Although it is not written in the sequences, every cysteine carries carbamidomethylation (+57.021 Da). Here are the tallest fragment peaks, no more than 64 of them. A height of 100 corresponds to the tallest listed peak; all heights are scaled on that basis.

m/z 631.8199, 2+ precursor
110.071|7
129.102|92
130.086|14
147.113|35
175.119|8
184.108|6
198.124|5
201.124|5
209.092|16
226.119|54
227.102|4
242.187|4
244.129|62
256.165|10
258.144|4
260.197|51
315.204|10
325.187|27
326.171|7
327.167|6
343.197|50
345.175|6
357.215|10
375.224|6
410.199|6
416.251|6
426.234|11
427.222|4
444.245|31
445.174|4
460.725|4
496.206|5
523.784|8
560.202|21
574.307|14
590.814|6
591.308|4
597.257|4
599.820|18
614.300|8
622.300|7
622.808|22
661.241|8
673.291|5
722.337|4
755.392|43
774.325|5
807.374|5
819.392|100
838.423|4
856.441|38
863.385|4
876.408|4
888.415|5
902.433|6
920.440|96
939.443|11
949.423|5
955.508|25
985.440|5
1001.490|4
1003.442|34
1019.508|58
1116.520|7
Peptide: DKVTPM[Oxidation]AEDIK [secure]
Precursor error: +2.3 ppm
Precursor neutral mass: 1261.625 Da
Order not fixed by the main ion series: M6-E8
Fragment ions: 819.39 = y7; 920.44 = y8; 129.10 = y1-18; 244.13 = b2; 1019.51 = y9; 226.12 = b2-18; 260.20 = y2; 343.20 = b3; 755.39 = y7-64; 856.44 = y8-64; 147.11 = y1; 1003.44 = b9; 444.25 = b4; 325.19 = b3-18; 955.51 = y9-64; 622.81 = precursor-18^2; 560.20 = PM[Oxidation]AED internal; 599.82 = precursor-64^2; 130.09 = y1-17; 574.31 = y10^2; 939.44 = b9-64; 426.23 = b4-18; 357.22 = y3-18; 315.20 = a3; 326.17 = b3-17; 1116.52 = b10; 902.43 = y8-18; 416.25 = a4; 375.22 = y3; 410.20 = y7^2; 673.29 = PM[Oxidation]AEDI internal; 888.42 = b8; 201.12 = VT internal; 1001.49 = y9-18; 445.17 = PM[Oxidation]AE internal; 242.19 = y2-18; 722.34 = y6; 460.73 = y8^2; 427.22 = b4-17; 227.10 = b2-17

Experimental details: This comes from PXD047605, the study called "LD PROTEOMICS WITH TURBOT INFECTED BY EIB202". Biological source: Scophthalmus maximus. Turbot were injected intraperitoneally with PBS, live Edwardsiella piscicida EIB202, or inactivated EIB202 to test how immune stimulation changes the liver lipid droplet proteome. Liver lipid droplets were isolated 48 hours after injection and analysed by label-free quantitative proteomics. Recorded for this sample: material: liver lipid droplets; time: 48 hours post-injection; treatment: PBS injection (control). Enzyme used for proteolysis: trypsin. For these measurements the instrument was Q Exactive HF and fragmentation was done by HCD.